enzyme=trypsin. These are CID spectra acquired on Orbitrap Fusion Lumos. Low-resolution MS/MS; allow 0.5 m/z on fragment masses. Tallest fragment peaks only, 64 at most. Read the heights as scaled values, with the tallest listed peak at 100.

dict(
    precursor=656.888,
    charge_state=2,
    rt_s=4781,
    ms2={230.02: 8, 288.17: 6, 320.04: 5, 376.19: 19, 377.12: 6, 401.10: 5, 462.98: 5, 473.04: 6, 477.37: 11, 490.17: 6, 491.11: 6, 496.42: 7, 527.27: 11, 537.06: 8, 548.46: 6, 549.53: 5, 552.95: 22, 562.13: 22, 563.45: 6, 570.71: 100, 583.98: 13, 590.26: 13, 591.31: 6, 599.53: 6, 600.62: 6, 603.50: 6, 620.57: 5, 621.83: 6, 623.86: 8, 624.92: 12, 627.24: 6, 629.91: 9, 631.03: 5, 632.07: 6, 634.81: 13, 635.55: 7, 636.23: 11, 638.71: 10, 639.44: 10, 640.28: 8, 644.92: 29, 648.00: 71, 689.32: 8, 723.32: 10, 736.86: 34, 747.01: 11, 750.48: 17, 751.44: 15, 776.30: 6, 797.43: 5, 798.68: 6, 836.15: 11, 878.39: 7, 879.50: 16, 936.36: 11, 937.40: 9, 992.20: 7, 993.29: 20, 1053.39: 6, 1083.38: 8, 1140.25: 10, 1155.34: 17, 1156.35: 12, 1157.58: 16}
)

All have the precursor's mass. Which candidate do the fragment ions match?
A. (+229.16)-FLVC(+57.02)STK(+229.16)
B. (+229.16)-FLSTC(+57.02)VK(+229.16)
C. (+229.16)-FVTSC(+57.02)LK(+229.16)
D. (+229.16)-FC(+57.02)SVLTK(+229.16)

Answer: D
b and y ions matched: 7 for A, 7 for B, 5 for C and 12 for D.

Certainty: high
Fragment matches: y1 = 376.19, y2 = 477.37, b2 = 537.06, y3 = 590.26, y3 iso1 = 591.31, p-H2O^2 = 648.00, y4 = 689.32, b4 = 723.32, y5 = 776.30, b5 = 836.15, y6 = 936.36